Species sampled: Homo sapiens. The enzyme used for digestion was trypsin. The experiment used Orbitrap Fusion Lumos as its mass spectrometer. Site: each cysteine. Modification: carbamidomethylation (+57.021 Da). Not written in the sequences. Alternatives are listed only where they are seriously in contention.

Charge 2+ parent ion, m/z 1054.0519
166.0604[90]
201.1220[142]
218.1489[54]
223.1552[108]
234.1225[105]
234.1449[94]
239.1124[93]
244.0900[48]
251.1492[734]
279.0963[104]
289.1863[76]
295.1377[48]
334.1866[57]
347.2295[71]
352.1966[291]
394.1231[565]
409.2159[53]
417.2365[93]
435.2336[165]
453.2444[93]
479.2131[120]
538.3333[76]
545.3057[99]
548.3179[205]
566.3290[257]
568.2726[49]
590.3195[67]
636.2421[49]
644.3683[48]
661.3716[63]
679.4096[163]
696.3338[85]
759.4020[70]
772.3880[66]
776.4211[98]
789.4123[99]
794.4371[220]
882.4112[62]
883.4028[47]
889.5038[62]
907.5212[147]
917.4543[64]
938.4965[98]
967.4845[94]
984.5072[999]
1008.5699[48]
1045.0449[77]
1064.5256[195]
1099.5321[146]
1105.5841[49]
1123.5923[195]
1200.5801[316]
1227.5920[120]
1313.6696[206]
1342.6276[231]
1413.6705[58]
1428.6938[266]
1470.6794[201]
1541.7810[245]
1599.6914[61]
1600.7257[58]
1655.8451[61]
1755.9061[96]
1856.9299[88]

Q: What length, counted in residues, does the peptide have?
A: Number of residues: 19.

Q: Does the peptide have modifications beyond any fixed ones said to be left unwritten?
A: Yes. What should be reported: formylation on S13.

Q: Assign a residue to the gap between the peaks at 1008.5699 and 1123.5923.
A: The residue matching the gap of 115.0224 is aspartate (D), residue mass 115.0269.

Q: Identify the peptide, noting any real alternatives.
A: LHTTLLDITDPQS[Formyl]VQQAAK (confidence 90%)

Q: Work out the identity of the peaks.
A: y2 218.1489; y3 289.1863; y5 545.3057; y6 644.3683; y7 759.4020; y9 984.5072; y10 1099.5321; y11 1200.5801; y12 1313.6696; y13 1428.6938; y14 1541.7810; y16 1755.9061; b2 251.1492; b3 352.1966; b4 453.2444; b5 566.3290; b6 679.4096; b7 794.4371; b8 907.5212; b9 1008.5699; b10 1123.5923; y2-NH3 201.1220; y9-NH3 967.4845; b3-H2O 334.1866; b4-H2O 435.2336; b5-H2O 548.3179; b7-H2O 776.4211; b8-H2O 889.5038; b10-H2O 1105.5841; a2 223.1552; a5 538.3333; parent-H2O++ 1045.0449; internal HT 239.1124; internal QS[Formyl] 244.0900; internal PQS[Formyl]VQ 568.2726